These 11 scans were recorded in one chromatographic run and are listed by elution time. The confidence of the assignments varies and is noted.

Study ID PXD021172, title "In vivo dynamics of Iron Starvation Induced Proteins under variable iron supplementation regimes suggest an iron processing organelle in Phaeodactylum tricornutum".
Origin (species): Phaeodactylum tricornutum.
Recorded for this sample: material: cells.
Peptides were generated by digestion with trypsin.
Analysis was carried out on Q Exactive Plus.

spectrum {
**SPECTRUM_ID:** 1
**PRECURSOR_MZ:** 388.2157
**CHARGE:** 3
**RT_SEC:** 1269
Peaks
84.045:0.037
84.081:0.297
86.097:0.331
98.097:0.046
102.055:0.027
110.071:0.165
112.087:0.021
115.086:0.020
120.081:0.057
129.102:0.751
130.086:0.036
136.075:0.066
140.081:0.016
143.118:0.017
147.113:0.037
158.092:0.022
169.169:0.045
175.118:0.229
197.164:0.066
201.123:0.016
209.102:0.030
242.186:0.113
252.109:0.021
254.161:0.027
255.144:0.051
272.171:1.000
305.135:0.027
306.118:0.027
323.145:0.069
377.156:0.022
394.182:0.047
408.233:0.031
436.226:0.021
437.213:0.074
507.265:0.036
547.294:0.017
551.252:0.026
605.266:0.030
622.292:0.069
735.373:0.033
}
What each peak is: none made
Top candidate: no peptide assigned
Observed mass: 1161.625 Da

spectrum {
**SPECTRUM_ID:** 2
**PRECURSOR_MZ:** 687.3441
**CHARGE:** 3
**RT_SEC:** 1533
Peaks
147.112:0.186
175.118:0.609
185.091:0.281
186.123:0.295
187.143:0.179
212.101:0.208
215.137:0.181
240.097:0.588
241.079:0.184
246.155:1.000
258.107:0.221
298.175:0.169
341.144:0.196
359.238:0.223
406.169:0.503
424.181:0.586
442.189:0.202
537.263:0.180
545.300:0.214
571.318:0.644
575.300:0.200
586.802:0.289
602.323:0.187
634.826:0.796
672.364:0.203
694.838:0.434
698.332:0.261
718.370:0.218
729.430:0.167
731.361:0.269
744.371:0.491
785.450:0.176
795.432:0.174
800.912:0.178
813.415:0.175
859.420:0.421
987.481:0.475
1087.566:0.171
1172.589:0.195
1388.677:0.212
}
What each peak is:
175.118,y1 +R
246.155,y2 +A
545.300,y5 +AID
731.361,y6 +E[Carbamidomethyl]
859.420,y7 +Q
987.481,y8 +Q
1172.589,y10 +GK
586.802,y10++
1388.677,y12 +TD
694.838,y12++
744.371,y13++ +V
800.912,y14++ +I
258.107,b2 +EQ
240.097,b2-H2O
241.079,b2-NH3
341.144,b3-H2O
442.189,b4-H2O
186.123,int GK
187.143,int TI-CO
215.137,int TI
Top candidate: EQTTIVTDGKQQE[Carbamidomethyl]AIDAR
Est. probability: 40%
Other possibilities: EQTTIVTDGKQQEAID[Carbamidomethyl]AR (35%)
Observed mass: 2059.010 Da

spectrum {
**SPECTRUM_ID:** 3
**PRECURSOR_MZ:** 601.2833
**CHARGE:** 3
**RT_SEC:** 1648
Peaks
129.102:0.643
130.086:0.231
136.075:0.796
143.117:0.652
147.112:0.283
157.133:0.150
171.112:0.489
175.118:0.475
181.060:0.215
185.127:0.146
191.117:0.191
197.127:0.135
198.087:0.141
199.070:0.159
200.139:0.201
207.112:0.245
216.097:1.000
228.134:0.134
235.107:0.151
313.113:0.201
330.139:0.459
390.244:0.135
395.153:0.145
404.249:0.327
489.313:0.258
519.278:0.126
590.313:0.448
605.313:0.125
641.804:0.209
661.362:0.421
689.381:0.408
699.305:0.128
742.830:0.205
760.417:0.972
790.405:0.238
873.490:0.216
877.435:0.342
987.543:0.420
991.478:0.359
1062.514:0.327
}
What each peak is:
175.118,y1 +R
390.244,y3 +SK
489.313,y4 +V
661.362,y6 +GD
790.405,y7 +E
877.435,y8 +S
991.478,y9 +N
1062.514,y10 +A
641.804,y12++ +GY
742.830,y14++ +SN[Deamidated]
171.112,b2 +VA
143.117,a2
136.075,Y immonium
Top candidate: VAFSN[Deamidated]GYANSEGDVSKR
Est. probability: 90%
Modifications: deamidation on N5
Molecular formula: C76H116N22O29
Monoisotopic mass: 1800.8279 Da
Error: +0.1 ppm
Intensity explained: 38%
Observed mass: 1800.828 Da

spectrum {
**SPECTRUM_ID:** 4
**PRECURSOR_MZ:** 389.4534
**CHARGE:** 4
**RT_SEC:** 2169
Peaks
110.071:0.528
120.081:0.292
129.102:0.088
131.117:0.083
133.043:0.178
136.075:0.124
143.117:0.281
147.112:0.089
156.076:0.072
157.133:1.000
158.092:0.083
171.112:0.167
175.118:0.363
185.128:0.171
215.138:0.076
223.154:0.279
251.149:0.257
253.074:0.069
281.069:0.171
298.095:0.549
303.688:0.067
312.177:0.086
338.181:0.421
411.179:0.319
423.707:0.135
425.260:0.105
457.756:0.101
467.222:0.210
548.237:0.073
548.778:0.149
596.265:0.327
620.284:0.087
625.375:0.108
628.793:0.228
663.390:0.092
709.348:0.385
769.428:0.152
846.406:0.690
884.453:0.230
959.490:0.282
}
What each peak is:
175.118,y1 +R
338.181,y2 +Y
467.222,y3 +E
596.265,y4 +E
709.348,y5 +L
846.406,y6 +H
423.707,y6++
959.490,y7 +I
548.778,y8++ +H
628.793,y9++ +C[Carbamidomethyl]
185.128,b2 +LA
158.092,y1-NH3
620.284,y9-NH3++
157.133,a2
223.154,int HI-CO
251.149,int HI
298.095,int C[Carbamidomethyl]H
411.179,int LC[Carbamidomethyl]H
548.237,int C[Carbamidomethyl]HIH
110.071,H immonium
133.043,C(cam) immonium
136.075,Y immonium
Top candidate: LALC[Carbamidomethyl]HIHLEEYR isolated at M+1
Est. probability: 99%
Modifications: carbamidomethylation on C4
Molecular formula: C69H108N20O19S
Monoisotopic mass: 1552.7820 Da
Intensity explained: 75%
Observed mass: 1553.784 Da (M+1 peak)

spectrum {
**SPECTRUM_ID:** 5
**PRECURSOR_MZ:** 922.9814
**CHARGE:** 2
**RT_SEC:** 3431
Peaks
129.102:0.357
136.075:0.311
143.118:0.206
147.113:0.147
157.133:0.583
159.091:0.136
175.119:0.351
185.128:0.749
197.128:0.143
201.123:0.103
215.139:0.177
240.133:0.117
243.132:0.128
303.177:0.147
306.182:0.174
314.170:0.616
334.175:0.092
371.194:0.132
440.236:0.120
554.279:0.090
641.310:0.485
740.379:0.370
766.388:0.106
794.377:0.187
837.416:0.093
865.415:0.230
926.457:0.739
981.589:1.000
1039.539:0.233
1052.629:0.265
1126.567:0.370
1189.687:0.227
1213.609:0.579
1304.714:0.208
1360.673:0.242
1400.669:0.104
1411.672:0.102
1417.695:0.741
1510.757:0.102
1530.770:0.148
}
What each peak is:
175.119,y1 +R
303.177,y3 +GA
440.236,y4 +H
554.279,y5 +N
641.310,y6 +S
740.379,y7 +V
926.457,y8 +W
1039.539,y9 +I
1126.567,y10 +S
1213.609,y11 +S
1360.673,y12 +F
1417.695,y13 +G
1530.770,y14 +I
185.128,b2 +AI
314.170,b3 +E
1400.669,y13-NH3
157.133,a2
201.123,int SI
215.139,int IE-CO
243.132,int IE
159.091,W immonium
Top candidate: AIEIGFSSIWVSNHGAR isolated at M+1
Est. probability: 99%
Modifications: none
Molecular formula: C83H126N24O24
Monoisotopic mass: 1842.9377 Da
Intensity explained: 63%
Observed mass: 1843.948 Da (M+1 peak)

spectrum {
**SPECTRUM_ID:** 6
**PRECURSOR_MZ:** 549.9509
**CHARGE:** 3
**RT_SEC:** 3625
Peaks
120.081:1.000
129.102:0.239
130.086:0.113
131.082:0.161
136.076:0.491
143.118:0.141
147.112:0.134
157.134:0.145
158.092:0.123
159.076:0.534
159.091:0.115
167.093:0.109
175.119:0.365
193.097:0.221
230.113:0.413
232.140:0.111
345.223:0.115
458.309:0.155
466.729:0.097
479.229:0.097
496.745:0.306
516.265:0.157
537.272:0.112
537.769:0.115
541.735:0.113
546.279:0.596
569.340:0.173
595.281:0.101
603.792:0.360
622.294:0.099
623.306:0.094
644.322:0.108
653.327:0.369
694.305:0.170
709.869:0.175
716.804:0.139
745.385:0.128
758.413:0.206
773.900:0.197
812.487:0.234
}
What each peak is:
175.119,y1 +R
232.140,y2 +G
345.223,y3 +L
458.309,y4 +L
758.413,y7 +GNE
603.792,y11++
653.327,y12++ +V
709.869,y13++ +I
745.385,y14++ +A
773.900,y15++ +G
516.265,y15+++
159.076,b2 +TG
230.113,b3 +A
694.305,b7
158.092,y1-NH3
569.340,y5-H2O
595.281,y11-NH3++
644.322,y12-H2O++
131.082,a2
Top candidate: TGAIVDVPVGNELLGR with a calcium ion in place of two protons (+37.947 Da); the site is not settled
Est. probability: 90%
Observed mass: 1646.831 Da

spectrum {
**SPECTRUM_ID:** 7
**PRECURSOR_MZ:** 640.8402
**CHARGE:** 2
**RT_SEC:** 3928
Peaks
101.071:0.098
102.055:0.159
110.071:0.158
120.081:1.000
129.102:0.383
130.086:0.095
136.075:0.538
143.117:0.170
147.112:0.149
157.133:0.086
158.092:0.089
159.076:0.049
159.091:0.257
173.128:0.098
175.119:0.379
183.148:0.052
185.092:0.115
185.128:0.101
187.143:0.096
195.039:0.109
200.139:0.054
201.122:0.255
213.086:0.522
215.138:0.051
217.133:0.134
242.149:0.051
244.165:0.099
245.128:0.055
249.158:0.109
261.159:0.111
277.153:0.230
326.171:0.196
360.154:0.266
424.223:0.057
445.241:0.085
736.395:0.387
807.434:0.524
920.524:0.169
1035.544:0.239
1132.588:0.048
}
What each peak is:
175.119,y1 +R
736.395,y6
807.434,y7 +A
920.524,y8 +I
1035.544,y9 +D
1132.588,y10 +P
245.128,b2 +FP
360.154,b3 +D
158.092,y1-NH3
217.133,a2
157.133,int IA-CO
185.092,int PD-CO
185.128,int IA
213.086,int PD
242.149,int IAG
326.171,int PDI
102.055,E immonium
120.081,F immonium
136.075,Y immonium
Top candidate: FPDIAGYVLER isolated at M+1
Est. probability: 99%
Modifications: none
Molecular formula: C60H90N14O17
Monoisotopic mass: 1278.6608 Da
Intensity explained: 65%
Observed mass: 1279.666 Da (M+1 peak)

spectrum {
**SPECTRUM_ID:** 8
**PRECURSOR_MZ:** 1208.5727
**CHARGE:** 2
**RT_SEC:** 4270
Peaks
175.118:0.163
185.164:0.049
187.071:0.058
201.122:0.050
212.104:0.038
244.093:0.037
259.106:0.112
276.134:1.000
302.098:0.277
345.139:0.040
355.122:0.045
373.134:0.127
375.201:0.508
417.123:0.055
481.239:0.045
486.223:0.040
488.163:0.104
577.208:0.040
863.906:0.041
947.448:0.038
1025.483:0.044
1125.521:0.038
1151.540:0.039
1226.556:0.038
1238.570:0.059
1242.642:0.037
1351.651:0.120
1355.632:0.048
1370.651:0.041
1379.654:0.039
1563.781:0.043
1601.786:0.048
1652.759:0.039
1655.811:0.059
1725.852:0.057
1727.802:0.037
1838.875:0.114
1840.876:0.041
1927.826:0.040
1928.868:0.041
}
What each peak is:
577.208,y6
1125.521,y11
1226.556,y12 +T
1355.632,y13 +E
1927.826,y18
276.134,b2 +FQ
375.201,b3 +V
947.448,b8
1725.852,b15
187.071,y2-H2O
373.134,y4-H2O
488.163,y5-H2O
259.106,b2-NH3
201.122,int LS
244.093,int DQ
302.098,int ADD
417.123,int DDAD
481.239,int IETH
Top candidate: FQVLSEDQIETHLNAIADDADA isolated at M+1
Est. probability: 90%
Modifications: none
Molecular formula: C103H159N27O40
Monoisotopic mass: 2414.1238 Da
Intensity explained: 69%
Observed mass: 2415.131 Da (M+1 peak)

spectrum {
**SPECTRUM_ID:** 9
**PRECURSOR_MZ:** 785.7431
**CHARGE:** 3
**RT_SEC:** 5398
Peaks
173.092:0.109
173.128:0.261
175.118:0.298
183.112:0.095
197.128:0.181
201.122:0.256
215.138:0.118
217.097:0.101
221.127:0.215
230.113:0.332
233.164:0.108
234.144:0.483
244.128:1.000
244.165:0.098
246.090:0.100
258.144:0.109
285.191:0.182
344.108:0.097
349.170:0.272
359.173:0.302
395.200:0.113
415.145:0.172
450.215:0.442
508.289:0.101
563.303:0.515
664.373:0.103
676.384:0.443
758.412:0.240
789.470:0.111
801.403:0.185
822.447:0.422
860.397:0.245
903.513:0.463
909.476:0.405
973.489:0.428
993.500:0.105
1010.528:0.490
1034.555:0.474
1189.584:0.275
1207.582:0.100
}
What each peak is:
234.144,y2 +SK
349.170,y3 +D
450.215,y4 +T
563.303,y5 +L
676.384,y6 +I
789.470,y7 +L
903.513,y8 +N
1034.555,y9 +M
173.092,b2 +AT
860.397,b8
973.489,b9 +L
1207.582,b11 +FS
217.097,y4-NH3++
173.128,int SI-CO
183.112,int SI-H2O
197.128,int LT-H2O
201.122,int SI
215.138,int LT
246.090,int MN
258.144,int EK
359.173,int IMN
Top candidate: ATSEKVDELFSIMNLILTDSK isolated at M+1
Est. probability: 99%
Modifications: none
Molecular formula: C103H172N24O36S
Monoisotopic mass: 2353.2087 Da
Intensity explained: 53%
Observed mass: 2354.207 Da (M+1 peak)

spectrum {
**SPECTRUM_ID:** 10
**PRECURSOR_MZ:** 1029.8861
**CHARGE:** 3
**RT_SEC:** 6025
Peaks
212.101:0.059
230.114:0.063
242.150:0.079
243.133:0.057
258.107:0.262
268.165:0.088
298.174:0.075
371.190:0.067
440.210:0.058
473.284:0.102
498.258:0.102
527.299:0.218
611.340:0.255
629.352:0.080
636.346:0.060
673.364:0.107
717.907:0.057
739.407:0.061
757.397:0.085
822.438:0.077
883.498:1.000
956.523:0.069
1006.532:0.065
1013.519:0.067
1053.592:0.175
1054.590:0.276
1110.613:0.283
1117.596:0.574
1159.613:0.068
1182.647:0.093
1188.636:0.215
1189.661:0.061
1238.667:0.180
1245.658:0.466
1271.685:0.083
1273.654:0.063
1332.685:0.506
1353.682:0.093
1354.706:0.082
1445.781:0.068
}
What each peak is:
473.284,y5
673.364,y7 +AE
883.498,y9 +PL
1117.596,y11 +SF
1188.636,y12 +A
1245.658,y13 +G
1332.685,y14 +S
1445.781,y15 +L
629.352,b6
757.397,b7 +Q
1271.685,b12
956.523,y19-NH3++
268.165,b3-H2O
498.258,b5-H2O
611.340,b6-H2O
739.407,b7-H2O
1013.519,b10-NH3
212.101,int QT-H2O
230.114,int QT
242.150,int LQ
243.133,int LE
258.107,int QE
371.190,int LQE
Top candidate: ATLETLQTATQLLQELSGASFPLAEGAVAR isolated at M+1
Est. probability: 90%
Modifications: none
Molecular formula: C135H224N36O46
Monoisotopic mass: 3085.6295 Da
Intensity explained: 69%
Observed mass: 3086.636 Da (M+1 peak)

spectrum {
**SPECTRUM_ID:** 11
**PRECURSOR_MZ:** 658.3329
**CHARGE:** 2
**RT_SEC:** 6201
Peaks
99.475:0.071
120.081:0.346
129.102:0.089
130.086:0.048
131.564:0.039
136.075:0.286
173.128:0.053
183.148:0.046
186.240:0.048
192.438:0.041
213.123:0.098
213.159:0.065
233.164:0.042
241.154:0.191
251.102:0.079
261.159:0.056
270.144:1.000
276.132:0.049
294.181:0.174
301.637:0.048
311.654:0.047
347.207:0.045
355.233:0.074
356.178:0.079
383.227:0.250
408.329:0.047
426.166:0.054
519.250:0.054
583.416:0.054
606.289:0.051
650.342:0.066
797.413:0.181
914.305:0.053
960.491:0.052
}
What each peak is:
294.181,y2 +FK
650.342,y5 +LQD
797.413,y6 +F
960.491,y7 +Y
241.154,b2 +[Formyl]-LV
356.178,b3 +D
519.250,b4 +Y
129.102,y1-H2O
130.086,y1-NH3
213.159,a2
426.166,int DYF
120.081,F immonium
136.075,Y immonium
Top candidate: [Formyl]-LVDYFLQDFK
Est. probability: 85%
Modifications: formylation on the N-terminus
Molecular formula: C64H90N12O18
Monoisotopic mass: 1314.6496 Da
Error: +1.2 ppm
Intensity explained: 42%
Observed mass: 1314.651 Da